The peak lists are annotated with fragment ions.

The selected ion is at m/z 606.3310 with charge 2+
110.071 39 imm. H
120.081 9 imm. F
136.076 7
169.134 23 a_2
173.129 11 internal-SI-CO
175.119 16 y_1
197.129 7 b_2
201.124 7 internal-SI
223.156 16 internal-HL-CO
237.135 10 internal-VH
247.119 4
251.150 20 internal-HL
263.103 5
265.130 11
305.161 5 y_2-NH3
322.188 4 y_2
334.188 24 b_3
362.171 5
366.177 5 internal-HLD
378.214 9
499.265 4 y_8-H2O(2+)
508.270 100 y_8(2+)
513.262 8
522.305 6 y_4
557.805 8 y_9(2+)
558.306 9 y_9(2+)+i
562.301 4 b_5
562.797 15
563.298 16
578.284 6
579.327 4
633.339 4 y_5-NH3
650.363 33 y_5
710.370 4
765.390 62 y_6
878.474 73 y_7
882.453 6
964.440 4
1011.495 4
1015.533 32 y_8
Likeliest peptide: PVHLDQSIFR - 99%
PTMs: none; Theoretical neutral mass: 1210.6459 Da; Matched intensity: 83%; Cleavages seen: 8 of 9; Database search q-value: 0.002; Protein's organism: Homo sapiens; Residues whose order the peaks leave open: S7-I8

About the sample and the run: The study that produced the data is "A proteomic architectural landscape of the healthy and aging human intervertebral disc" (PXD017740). Sample organism: Homo sapiens. Sample conditions: material: intervertebral disc; extract: 4M guanidine hydrochloride extract, tryptic peptides; fraction: high pH reversed-phase fraction 2. Digestion of the proteins employed trypsin. These are HCD spectra acquired on Orbitrap Fusion Lumos.